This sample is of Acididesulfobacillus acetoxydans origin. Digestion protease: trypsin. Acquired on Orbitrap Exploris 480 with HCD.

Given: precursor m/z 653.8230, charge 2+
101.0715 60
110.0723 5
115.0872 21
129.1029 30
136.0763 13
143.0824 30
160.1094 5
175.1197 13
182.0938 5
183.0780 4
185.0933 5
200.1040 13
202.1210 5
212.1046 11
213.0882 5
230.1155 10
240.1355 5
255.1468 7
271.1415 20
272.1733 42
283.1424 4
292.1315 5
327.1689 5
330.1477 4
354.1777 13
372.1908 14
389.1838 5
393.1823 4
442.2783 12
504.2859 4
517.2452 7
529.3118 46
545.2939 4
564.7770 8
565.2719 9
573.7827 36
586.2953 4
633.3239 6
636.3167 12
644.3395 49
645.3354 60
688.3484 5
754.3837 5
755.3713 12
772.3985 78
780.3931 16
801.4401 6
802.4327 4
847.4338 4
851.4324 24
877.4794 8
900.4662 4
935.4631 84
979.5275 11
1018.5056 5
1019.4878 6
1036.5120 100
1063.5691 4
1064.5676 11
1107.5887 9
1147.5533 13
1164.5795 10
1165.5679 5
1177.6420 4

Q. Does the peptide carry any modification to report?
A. Nope.

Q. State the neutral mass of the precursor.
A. 1305.631 Da, obtained as 2 × (m/z − 1.00728).

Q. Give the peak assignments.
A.
175.1197: y1 +R
272.1733: y2 +P
442.2783: y4 +GL
529.3118: y5 +S
644.3395: y6 +D
772.3985: y7 +Q
935.4631: y8 +Y
1036.5120: y9 +T
1164.5795: y10 +Q
143.0824: b2 +AA
271.1415: b3 +Q
372.1908: b4 +T
255.1468: y2-NH3
754.3837: y7-H2O
755.3713: y7-NH3
1018.5056: y9-H2O
1019.4878: y9-NH3
1147.5533: y10-NH3
573.7827: y10-H2O 2+
354.1777: b4-H2O
517.2452: b5-H2O
115.0872: a2
200.1040: int. AQ
202.1210: int. QT-CO
212.1046: int. QT-H2O
230.1155: int. QT
292.1315: int. YQ
101.0715: Q immonium
136.0763: Y immonium

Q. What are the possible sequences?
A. AAQTYQDSGLPR (99%)

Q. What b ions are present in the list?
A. b2, b3 and b4.

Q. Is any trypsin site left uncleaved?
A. None were missed.

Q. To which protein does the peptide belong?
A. 2Fe-2S ferredoxin-type iron-sulfur binding domain protein (DEACI_1596, A0A8S0VWJ5), residues 9 to 20.